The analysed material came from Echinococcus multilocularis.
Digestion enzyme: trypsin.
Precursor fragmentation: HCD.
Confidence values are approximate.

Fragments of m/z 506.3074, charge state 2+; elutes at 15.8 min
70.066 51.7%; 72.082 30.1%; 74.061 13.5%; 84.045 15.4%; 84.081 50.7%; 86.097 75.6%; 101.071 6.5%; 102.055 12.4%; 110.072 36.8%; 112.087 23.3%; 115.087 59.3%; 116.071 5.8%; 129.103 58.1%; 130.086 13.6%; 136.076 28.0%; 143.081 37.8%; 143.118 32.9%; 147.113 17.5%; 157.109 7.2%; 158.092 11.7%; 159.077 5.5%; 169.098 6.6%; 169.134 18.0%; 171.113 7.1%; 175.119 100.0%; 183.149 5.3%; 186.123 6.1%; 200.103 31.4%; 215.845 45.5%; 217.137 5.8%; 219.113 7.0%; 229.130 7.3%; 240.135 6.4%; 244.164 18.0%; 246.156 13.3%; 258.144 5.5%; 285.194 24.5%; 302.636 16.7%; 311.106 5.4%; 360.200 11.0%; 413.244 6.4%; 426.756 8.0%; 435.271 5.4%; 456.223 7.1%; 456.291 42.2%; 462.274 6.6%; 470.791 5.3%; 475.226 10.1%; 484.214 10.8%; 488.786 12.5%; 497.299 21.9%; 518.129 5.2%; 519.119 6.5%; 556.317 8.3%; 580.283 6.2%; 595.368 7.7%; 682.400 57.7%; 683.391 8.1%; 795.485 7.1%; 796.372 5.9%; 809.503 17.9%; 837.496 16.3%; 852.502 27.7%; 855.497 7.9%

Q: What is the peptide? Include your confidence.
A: AAGISRPIAR
Certainty: firm, 99%

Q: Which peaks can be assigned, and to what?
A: {"imm P": 70.066, "imm L/I": 86.097, "imm R-NH3": 112.087, "a2": 115.087, "b2": 143.081, "internal-GI-CO": 143.118, "y1-H2O": 157.109, "y1-NH3": 158.092, "internal-GI": 171.113, "y1": 175.119, "b3": 200.103, "y2-NH3": 229.130, "internal-GIS-H2O": 240.135, "y2": 246.156, "internal-GIS": 258.144, "y8-NH3++": 426.756, "y8++": 435.271, "y4": 456.291, "y9-NH3++": 462.274, "y9++": 470.791, "parent-H2O++": 497.299, "b6": 556.317, "y5-NH3": 595.368, "y6-NH3": 682.400, "y7-NH3": 795.485, "a9": 809.503, "b9": 837.496, "y8-NH3": 852.502}

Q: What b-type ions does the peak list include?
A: b2, b3, b6 and b9.

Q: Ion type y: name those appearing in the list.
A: y1, y2, y4, y8 and y9.

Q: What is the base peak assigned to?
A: Ion y1 is the peak at m/z 175.119: the last residue (R), charge 1+.

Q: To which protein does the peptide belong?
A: 60S ribosomal protein L13 (EmuJ_000517800, A0A068Y6J0), residues 82 to 91.